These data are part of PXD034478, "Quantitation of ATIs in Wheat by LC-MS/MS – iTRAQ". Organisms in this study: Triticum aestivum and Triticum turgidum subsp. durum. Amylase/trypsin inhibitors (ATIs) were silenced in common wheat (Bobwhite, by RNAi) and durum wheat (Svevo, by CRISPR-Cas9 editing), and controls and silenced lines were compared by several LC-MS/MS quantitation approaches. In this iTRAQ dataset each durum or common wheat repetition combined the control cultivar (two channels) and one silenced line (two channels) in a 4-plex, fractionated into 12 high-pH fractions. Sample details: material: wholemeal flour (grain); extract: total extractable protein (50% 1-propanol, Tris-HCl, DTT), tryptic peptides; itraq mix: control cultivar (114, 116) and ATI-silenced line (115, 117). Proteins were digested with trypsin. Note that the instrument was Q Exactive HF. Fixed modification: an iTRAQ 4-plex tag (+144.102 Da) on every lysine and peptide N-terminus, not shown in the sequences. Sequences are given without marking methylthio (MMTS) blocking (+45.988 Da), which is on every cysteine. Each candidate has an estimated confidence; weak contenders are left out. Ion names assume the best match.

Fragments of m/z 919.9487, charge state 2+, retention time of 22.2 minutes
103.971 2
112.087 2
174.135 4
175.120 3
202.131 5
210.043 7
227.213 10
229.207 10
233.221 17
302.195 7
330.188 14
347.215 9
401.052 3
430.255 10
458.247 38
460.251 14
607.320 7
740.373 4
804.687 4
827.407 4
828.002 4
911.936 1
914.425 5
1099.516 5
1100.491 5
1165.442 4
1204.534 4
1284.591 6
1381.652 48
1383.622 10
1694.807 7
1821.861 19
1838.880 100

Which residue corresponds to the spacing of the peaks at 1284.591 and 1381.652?
Gap of 97.061 observed, consistent with residue mass 97.053 for proline (P).

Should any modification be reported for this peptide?
No reportable modification.

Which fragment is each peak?
112.087: immonium R-NH3, 174.135: a1, 175.120: y1, 202.131: b1, 302.195: a2, 330.188: b2, 430.255: a3, 458.247: b3, 460.251: y4, 607.320: y5, 740.373: b6, 827.407: y7, 914.425: y8, 1099.516: y10, 1284.591: y12, 1381.652: y13, 1838.880: parent

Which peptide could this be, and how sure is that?
GQQPGQGQSGYFPTSR [99%]